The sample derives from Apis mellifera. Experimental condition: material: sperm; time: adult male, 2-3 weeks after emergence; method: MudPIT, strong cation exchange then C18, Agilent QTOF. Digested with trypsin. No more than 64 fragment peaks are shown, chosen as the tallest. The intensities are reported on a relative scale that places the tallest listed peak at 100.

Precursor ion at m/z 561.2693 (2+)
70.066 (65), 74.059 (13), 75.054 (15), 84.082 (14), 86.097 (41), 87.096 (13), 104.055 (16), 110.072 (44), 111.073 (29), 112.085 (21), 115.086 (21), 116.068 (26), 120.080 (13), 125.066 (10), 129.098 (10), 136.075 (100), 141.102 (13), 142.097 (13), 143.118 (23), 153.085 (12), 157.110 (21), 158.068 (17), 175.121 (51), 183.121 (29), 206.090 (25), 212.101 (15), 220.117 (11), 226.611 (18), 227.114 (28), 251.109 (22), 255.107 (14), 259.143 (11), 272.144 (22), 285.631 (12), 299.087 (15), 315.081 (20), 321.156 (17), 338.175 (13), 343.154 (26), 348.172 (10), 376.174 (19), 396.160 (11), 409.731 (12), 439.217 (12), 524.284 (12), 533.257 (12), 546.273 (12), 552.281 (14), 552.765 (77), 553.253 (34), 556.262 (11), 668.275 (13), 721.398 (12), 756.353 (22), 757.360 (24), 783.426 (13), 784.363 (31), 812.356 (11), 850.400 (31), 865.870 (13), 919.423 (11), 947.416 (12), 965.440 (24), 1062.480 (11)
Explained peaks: 175.121 (y1+) | 338.175 (y2+) | 524.284 (y4+) | 850.400 (y6+) | 965.440 (y7+) | 272.144 (b2+) | 343.154 (b5++) | 784.363 (b6+) | 947.416 (b7+) | 157.110 (y1-H2O+) | 321.156 (y2-NH3+) | 255.107 (b2-NH3+) | 668.275 (b5-NH3+) | 919.423 (a7+) | 552.281 (p-H2O++) | 552.765 (p-NH3++) | 112.085 (imm R-NH3) | 136.075 (imm Y)
Suggested sequence: RDYYSVYR
Match confidence: 0.99
Other possibilities: nothing close
Modifications: none
Error: -5.4 ppm
Intensity explained: 37%
Backbone bonds with an ion: 6 of 7
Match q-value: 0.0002
Protein match: Succinate dehydrogenase [ubiquinone] iron-sulfur subunit, mitochondrial (LOC551917, A0A7M7L1A5)
Protein positions: 276-283